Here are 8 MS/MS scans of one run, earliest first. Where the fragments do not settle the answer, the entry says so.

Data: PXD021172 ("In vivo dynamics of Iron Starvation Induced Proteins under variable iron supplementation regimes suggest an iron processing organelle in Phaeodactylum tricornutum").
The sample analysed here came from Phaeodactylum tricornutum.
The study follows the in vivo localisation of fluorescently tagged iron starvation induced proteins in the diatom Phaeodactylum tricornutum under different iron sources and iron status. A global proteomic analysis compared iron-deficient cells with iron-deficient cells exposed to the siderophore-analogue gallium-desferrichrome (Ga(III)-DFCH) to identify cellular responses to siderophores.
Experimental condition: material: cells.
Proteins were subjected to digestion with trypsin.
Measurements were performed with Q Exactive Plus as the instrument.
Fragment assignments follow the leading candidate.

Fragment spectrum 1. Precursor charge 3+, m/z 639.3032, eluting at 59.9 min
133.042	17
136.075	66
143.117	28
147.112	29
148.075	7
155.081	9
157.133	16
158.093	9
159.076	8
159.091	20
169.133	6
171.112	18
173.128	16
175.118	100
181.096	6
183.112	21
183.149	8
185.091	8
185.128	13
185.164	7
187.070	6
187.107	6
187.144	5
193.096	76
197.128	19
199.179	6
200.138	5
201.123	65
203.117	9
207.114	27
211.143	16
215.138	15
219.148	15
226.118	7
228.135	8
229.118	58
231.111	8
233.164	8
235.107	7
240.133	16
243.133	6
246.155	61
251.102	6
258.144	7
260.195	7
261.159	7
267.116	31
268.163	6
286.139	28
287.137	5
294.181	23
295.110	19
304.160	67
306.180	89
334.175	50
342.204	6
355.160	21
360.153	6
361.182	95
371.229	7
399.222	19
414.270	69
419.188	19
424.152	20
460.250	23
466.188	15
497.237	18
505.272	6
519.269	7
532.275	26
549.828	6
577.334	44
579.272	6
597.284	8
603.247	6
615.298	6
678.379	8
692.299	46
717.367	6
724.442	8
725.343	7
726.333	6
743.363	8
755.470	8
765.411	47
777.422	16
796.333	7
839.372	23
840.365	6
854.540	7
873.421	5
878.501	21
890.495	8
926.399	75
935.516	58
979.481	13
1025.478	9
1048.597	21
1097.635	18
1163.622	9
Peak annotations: 175.118 y1, 304.160 y2, 419.188 y3, 532.275 y4, 692.299 y5, 839.372 y6, 926.399 y7, 1025.478 y8, 258.144 b2, 615.298 b5, 743.363 b6, 158.093 y1-17, 287.137 y2-17, 240.133 b2-18, 355.160 b3-18, 597.284 b5-18, 725.343 b6-18, 726.333 b6-17, 334.175 internal FVS, 133.042 Imm-C(cam)
Suggested sequence: EKDLEQFVSFC(cam)LDER picked at isotope +1
Conf.: 99%
Modifications: carbamidomethylation on C11
Share of listed intensity explained: 25%
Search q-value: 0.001
From protein: Enoyl-CoA delta isomerase 1, mitochondrial (PHATRDRAFT_18064, B7FRZ1)
Species: Phaeodactylum tricornutum
Measured neutral mass: 1914.888 Da (M+1 peak)
Order taken from the database: E1-K2, D3-E5

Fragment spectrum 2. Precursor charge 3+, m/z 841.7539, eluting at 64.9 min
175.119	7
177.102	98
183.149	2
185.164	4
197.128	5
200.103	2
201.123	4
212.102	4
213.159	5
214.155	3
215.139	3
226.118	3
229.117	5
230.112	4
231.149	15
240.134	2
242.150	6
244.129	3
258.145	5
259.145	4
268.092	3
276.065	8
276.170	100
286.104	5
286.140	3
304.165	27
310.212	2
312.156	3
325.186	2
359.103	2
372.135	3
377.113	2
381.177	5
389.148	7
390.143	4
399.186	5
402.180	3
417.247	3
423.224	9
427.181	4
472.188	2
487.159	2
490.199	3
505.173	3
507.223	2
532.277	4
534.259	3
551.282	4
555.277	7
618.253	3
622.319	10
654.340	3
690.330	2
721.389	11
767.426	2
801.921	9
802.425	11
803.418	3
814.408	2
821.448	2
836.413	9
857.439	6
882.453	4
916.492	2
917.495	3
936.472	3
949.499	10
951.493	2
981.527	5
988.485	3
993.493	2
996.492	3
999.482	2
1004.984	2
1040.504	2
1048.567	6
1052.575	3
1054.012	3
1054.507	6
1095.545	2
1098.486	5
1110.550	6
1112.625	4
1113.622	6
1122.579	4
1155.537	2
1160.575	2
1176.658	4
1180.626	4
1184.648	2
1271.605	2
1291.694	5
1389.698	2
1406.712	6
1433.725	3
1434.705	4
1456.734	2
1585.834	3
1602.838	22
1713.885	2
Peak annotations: 423.224 y3, 551.282 y4, 622.319 y5, 721.389 y6, 836.413 y7, 949.499 y8, 1048.567 y9, 1176.658 y10, 1291.694 y11, 1406.712 y12, 1602.838 y14, 801.921 y14^2+, 996.492 y17^2+, 1054.012 y18^2+, 1110.550 y19^2+, 304.165 b2, 417.247 b3, 532.277 b4, 258.145 y2-18, 534.259 y4-17, 1389.698 y12-17, 1713.885 y15-17, 857.439 y15-17^2+, 177.102 a1, 276.170 a2, 185.164 internal VI-28, 197.128 internal PV, 200.103 internal AQ, 201.123 internal ID-28, 212.102 internal TQ-18, 213.159 internal VI, 226.118 internal QP, 229.117 internal ID, 230.112 internal TQ, 244.129 internal DK, 276.065 internal DC(cam), 286.140 internal DVA, 312.156 internal PVD, 325.186 internal QPV, 359.103 internal DC(cam)T-18, 372.135 internal C(cam)TQ-18, 377.113 internal DC(cam)T, 389.148 internal IDC(cam), 390.143 internal C(cam)TQ, 427.181 internal PVDD, 490.199 internal IDC(cam)T, 505.173 internal DC(cam)TQ, 555.277 internal PVDDK, 802.425 y14^2+ isotope, 1054.507 y18^2+ isotope
Suggested sequence: (cam)-FVIDC(cam)TQPVDDKVLDVAQFEK
Conf.: 70%
Measured neutral mass: 2522.240 Da

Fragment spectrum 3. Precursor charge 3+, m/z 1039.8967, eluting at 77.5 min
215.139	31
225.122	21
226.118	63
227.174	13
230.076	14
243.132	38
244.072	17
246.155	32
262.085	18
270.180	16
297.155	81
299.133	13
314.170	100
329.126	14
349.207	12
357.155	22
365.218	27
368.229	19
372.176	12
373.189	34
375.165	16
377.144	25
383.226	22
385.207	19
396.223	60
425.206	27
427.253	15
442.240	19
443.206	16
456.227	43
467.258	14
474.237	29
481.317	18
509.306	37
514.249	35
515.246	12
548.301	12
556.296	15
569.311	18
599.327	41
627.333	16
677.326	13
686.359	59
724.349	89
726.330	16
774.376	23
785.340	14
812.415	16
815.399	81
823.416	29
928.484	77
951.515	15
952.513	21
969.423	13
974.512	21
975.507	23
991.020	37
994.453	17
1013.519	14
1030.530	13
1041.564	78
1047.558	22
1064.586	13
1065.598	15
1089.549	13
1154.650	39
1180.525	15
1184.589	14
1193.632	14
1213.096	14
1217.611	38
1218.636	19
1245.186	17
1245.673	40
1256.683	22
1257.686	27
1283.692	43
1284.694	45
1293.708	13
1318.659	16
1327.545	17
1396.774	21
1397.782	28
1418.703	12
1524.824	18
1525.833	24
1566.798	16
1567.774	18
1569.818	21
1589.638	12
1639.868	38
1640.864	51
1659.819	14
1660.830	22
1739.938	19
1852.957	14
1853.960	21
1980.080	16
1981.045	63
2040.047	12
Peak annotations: 349.207 y3, 724.349 y6, 823.416 y7, 951.515 y8, 1064.586 y9, 1193.632 y10, 314.170 b3, 427.253 b4, 556.296 b5, 627.333 b6, 467.258 y8-18^2+, 952.513 y8 isotope, 1065.598 y9 isotope
Suggested sequence: AIEIEAPQAVLPNSIFEVEIKVPYDTTK picked at isotope +3
Conf.: 60%
Also possible: AIEIEAPQAVLPN(deam)SIFEVEIKVPYDTTK picked at isotope +2 [30%]
Deamidation and a 13C precursor both add about 1 Da.
From protein: Cytochrome f (petA, A0T0C9)
Species: Phaeodactylum tricornutum
Measured neutral mass: 3116.668 Da (M+3 peak)

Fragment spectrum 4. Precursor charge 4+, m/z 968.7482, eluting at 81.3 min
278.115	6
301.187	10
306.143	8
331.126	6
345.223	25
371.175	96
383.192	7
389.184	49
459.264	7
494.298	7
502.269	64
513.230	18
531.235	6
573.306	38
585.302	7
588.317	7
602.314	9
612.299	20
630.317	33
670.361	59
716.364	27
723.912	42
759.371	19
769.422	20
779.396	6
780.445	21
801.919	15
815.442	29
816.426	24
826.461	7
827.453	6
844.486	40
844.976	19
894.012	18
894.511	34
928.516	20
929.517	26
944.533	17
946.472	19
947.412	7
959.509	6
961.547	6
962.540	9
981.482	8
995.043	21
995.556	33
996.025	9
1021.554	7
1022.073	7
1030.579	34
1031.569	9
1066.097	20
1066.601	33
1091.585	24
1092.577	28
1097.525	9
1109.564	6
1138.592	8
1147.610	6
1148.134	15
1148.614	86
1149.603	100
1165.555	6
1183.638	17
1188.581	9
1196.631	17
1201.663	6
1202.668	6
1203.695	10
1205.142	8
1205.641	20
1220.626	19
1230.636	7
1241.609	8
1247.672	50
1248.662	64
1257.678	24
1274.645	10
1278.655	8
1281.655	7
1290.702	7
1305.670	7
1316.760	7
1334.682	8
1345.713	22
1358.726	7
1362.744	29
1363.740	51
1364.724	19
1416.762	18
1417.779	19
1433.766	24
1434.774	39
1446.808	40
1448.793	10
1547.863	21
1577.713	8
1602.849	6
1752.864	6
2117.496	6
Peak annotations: 494.298 y4, 1446.808 y13, 723.912 y13^2+, 780.445 y14^2+, 844.486 y15^2+, 894.012 y16^2+, 944.533 y17^2+, 995.043 y18^2+, 1030.579 y19^2+, 1066.097 y20^2+, 1147.610 y21^2+, 1205.142 y22^2+, 331.126 b4, 531.235 b6, 630.317 b7, 1022.073 y19-17^2+, 1196.631 y22-17^2+, 1345.713 y25-18^2+, 513.230 b6-18, 612.299 b7-18, 759.371 b8-18, 602.314 a7, 306.143 internal YAA, 894.511 y16^2+ isotope, 1066.601 y20^2+ isotope, 1205.641 y22^2+ isotope
Suggested sequence: SEGGSIVFQEQEGIDYAATTVQLPGGERVPFLFTVK picked at isotope +2
Conf.: 90%
Modifications: none
Share of listed intensity explained: 26%
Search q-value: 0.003
Measured neutral mass: 3870.964 Da (M+2 peak)
Order taken from the database: S1-G4, S5-I6, F8-I14, P24-L32, F33-K36

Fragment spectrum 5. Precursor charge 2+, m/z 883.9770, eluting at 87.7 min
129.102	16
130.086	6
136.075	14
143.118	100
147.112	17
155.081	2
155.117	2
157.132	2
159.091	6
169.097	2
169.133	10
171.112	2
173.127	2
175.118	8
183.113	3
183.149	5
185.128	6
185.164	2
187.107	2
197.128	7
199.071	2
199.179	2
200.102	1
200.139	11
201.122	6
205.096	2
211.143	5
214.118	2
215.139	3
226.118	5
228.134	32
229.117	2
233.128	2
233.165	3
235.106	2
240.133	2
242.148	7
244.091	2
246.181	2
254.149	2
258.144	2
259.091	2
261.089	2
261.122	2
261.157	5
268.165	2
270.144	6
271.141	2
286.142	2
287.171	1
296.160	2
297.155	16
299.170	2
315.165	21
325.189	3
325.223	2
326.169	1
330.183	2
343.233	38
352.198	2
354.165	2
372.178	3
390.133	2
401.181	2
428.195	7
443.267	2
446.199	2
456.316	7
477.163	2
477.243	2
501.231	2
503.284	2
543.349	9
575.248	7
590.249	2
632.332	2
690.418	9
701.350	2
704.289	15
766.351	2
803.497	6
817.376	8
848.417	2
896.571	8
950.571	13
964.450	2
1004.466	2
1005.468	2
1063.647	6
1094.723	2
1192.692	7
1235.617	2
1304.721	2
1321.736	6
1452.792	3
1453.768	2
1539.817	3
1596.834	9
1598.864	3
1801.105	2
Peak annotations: 147.112 y1, 246.181 y2, 343.233 y3, 456.316 y4, 543.349 y5, 690.418 y6, 803.497 y7, 950.571 y8, 1063.647 y9, 1192.692 y10, 1321.736 y11, 1452.792 y12, 1539.817 y13, 1596.834 y14, 171.112 b1, 228.134 b2, 315.165 b3, 446.199 b4, 575.248 b5, 704.289 b6, 817.376 b7, 964.450 b8, 129.102 y1-18, 130.086 y1-17, 325.223 y3-18, 1304.721 y11-17, 297.155 b3-18, 428.195 b4-18, 143.118 a1, 200.139 a2, 287.171 a3, 169.133 internal PV-28, 173.127 internal SL-28, 183.113 internal SL-18, 183.149 internal LP-28, 197.128 internal PV, 201.122 internal SL, 211.143 internal LP, 233.165 internal IF-28, 235.106 internal FS, 259.091 internal EE, 261.089 internal ME, 261.157 internal IF, 354.165 internal EEI-18, 372.178 internal EEI, 390.133 internal MEE, 477.163 internal SMEE, 503.284 internal EIFL
Suggested sequence: (cam)-IGSMEEIFLFSLPVK
Conf.: 90%
Modifications: carbamidomethylation on the N-terminus
Error: +4.0 ppm
Share of listed intensity explained: 76%
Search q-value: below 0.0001
From protein: Small ribosomal subunit protein uS5 (PTTT1_LOCUS50395, A0A8J9TYP1)
Species: Phaeodactylum tricornutum
Measured neutral mass: 1765.939 Da
Order taken from the database: none

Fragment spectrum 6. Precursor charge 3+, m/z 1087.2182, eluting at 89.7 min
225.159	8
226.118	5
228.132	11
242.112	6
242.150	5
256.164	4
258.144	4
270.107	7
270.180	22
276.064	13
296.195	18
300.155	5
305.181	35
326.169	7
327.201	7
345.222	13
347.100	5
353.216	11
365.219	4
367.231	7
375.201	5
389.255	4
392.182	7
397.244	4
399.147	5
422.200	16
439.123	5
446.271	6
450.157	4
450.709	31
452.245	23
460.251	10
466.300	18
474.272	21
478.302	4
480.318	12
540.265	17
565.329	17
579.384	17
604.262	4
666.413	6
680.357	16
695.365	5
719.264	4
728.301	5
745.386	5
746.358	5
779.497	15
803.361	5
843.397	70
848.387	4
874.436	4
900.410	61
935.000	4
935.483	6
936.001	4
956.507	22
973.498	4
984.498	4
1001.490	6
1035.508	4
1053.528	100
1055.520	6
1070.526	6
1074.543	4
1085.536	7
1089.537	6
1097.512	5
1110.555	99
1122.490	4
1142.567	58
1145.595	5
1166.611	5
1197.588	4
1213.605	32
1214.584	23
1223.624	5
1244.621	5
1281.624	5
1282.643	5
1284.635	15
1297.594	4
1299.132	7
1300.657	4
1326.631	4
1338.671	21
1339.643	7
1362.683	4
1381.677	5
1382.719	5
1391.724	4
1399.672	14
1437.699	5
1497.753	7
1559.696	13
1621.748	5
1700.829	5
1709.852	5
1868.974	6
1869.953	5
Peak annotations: 345.222 y3, 460.251 y4, 803.361 y7, 900.410 y8, 450.709 y8^2+, 1110.555 y10, 1223.624 y11, 1338.671 y12, 1437.699 y13, 1297.594 y23^2+, 480.318 b5, 579.384 b6, 666.413 b7, 779.497 b8, 1382.719 b13, 1497.753 b14, 1709.852 b16, 1381.677 y25-18^2+, 296.195 internal PVV, 326.169 internal PDL, 365.219 internal PIPG, 367.231 internal GIPV, 540.265 internal PDLVD
Suggested sequence: LGIPVVSILDTNC(cam)DPDLVDIPIPGND(cam)DAVR
Conf.: 30%
Also possible: LGIPVVSILDTNC(cam)DPDLVD(cam)IPIPGNDDAVR [5%]
These differ only in where the modification sits.
Measured neutral mass: 3258.633 Da

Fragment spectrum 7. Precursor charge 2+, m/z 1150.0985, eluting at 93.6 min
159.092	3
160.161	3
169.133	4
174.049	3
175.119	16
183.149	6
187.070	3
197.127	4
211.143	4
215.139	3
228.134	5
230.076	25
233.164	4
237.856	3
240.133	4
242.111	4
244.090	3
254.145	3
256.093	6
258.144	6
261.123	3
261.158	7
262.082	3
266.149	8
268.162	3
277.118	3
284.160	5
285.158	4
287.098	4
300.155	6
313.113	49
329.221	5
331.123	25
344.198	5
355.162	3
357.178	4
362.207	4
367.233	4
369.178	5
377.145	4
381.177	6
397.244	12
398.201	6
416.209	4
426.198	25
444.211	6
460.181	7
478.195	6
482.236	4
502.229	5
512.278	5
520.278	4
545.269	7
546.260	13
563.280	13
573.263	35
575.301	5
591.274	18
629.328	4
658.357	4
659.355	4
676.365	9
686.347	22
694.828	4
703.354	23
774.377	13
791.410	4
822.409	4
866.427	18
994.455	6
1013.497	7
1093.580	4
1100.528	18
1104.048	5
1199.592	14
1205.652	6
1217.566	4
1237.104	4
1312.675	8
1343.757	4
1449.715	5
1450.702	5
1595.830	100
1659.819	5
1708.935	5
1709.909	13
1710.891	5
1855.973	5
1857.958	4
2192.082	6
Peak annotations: 575.301 y5, 703.354 y7, 866.427 y8, 1013.497 y9, 1100.528 y10, 1199.592 y11, 1312.675 y12, 1595.830 y15, 1708.935 y16, 1855.973 y17, 230.076 b2, 331.123 b3, 444.211 b4, 591.274 b5, 258.144 y2-18, 313.113 b3-18, 426.198 b4-18, 573.263 b5-18, 686.347 b6-18, 563.280 a5, 183.149 internal IP-28, 197.127 internal TI-18, 211.143 internal IP, 215.139 internal TI, 233.164 internal IF-28, 261.158 internal IF, 266.149 internal PSV-18, 284.160 internal PSV, 300.155 internal ALD, 344.198 internal TIF-18, 362.207 internal TIF, 397.244 internal IPSV
Suggested sequence: (cam)-GDTIFIPSVLVSFYGAALDEK
Conf.: 50%
Also possible: GD(cam)TIFIPSVLVSFYGAALDEK [20%]
These differ only in where the modification sits.
Measured neutral mass: 2298.182 Da

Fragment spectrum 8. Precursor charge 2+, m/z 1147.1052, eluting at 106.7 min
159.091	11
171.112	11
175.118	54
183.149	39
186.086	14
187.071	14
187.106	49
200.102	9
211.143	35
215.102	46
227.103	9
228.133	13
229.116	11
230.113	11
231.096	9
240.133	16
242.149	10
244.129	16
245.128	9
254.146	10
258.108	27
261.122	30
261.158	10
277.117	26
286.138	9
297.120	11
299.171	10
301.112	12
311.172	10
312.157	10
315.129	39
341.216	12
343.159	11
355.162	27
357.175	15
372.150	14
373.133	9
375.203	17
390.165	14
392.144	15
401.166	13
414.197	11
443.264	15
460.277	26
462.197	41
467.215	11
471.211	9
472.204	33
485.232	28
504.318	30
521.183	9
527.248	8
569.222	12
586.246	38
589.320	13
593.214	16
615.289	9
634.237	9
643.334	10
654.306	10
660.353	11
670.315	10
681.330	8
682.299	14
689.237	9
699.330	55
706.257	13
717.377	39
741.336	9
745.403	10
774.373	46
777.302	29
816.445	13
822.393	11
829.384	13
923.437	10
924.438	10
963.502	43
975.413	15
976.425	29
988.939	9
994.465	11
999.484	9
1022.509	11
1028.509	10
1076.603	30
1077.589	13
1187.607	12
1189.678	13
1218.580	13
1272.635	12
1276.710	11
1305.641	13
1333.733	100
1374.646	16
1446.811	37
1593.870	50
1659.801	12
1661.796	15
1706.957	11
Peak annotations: 460.277 y4, 589.320 y5, 717.377 y6, 816.445 y7, 963.502 y8, 1076.603 y9, 1189.678 y10, 1276.710 y11, 1333.733 y12, 1446.811 y13, 1593.870 y14, 1706.957 y15, 215.102 b2, 286.138 b3, 401.166 b4, 472.204 b5, 586.246 b6, 699.330 b7, 569.222 b6-17, 682.299 b7-17, 999.484 b10-17, 187.106 a2, 258.108 internal ADA, 299.171 internal ANI, 301.112 internal DAN, 357.175 internal VQE, 372.150 internal ADAN, 375.203 internal NIF, 414.197 internal DANI
Suggested sequence: DVADANIFIGSLIFVQELAEK picked at isotope +1
Conf.: 90%
Modifications: none
Share of listed intensity explained: 41%
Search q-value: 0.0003
From protein: magnesium chelatase (CHLH, B5Y3F4)
Species: Phaeodactylum tricornutum
Measured neutral mass: 2292.196 Da (M+1 peak)
Order taken from the database: D1-V2, L18-K21